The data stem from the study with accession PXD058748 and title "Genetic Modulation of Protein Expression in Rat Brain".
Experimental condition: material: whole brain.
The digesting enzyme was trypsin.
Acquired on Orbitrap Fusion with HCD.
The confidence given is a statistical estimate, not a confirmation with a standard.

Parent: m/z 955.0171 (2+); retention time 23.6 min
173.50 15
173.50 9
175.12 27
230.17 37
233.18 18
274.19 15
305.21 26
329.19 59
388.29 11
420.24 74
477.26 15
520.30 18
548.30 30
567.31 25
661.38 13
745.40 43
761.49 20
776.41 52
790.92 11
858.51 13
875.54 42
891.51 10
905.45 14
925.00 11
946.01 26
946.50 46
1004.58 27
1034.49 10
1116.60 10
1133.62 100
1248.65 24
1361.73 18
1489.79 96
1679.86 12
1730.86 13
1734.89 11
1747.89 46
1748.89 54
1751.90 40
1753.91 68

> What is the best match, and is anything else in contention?
[TMTpro]-DGALDEENK[TMTpro]PGR [confident]

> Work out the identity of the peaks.
175.12 = y1+, 329.19 = y3+, 761.49 = y4+, 875.54 = y5+, 1004.58 = y6+, 1133.62 = y7+, 567.31 = y7++, 1248.65 = y8+, 1361.73 = y9+, 1489.79 = y11+, 745.40 = y11++, 420.24 = b1+, 477.26 = b2+, 548.30 = b3+, 661.38 = b4+, 776.41 = b5+, 905.45 = b6+, 1034.49 = b7+, 790.92 = b9++, 858.51 = y5-NH3+, 1116.60 = y7-NH3+, 520.30 = a3+, 946.01 = prec-H2O++, 946.50 = prec-NH3++, 305.21 = whole tag

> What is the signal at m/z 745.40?
The peak at m/z 745.40 is the ion y11++, which here means the last 11 residues (GALDEENKPGR), charge 2+.

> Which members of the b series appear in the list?
b1, b2, b3, b4, b5, b6, b7 and b9.